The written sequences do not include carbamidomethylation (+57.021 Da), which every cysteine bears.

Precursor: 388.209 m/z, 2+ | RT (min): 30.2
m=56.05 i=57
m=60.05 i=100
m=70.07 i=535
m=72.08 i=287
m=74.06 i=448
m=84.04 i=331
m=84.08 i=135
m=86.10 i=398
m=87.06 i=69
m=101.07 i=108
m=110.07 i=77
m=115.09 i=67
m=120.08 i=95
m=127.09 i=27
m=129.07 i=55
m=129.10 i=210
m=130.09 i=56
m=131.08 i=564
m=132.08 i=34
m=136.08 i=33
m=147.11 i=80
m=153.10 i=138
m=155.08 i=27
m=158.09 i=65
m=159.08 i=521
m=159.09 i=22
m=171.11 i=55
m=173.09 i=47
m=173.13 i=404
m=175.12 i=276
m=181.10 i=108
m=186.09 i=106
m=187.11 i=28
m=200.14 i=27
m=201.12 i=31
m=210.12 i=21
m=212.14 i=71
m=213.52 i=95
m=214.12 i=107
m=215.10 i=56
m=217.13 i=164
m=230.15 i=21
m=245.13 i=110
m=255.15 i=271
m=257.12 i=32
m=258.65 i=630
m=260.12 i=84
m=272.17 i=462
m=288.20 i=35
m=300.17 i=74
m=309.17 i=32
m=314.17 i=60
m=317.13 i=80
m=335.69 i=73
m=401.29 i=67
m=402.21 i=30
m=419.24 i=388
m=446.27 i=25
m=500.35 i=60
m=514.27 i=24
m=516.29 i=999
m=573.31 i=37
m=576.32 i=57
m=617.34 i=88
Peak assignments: 175.12 (y1), 272.17 (y2), 419.24 (y3), 516.29 (y4), 258.65 (y4²⁺), 617.34 (y5), 309.17 (y5²⁺), 159.08 (b2), 260.12 (b3), 158.09 (y1-NH3), 255.15 (y2-NH3), 402.21 (y3-NH3), 300.17 (y5-H2O²⁺), 335.69 (y6-H2O²⁺), 60.05 (a1), 131.08 (a2), 155.08 (int. AT-H2O), 173.09 (int. AT), 217.13 (int. PF-CO), 245.13 (int. PF), 70.07 (Imm-P), 74.06 (Imm-T), 120.08 (Imm-F)
Ranking:
1) SATPFPR | fairly high
Formula: C35H54N10O10
Theoretical neutral mass: 774.4024 Da
Bond coverage: 5 of 6
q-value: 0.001
Species: Dreissena polymorpha
Precursor neutral mass: 774.403 Da
Order not fixed by the main ion series: S1-A2

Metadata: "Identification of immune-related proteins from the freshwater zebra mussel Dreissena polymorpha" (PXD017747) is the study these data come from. Sample source (organism): Dreissena polymorpha. Digested with trypsin. Analysis was carried out on Q Exactive HF.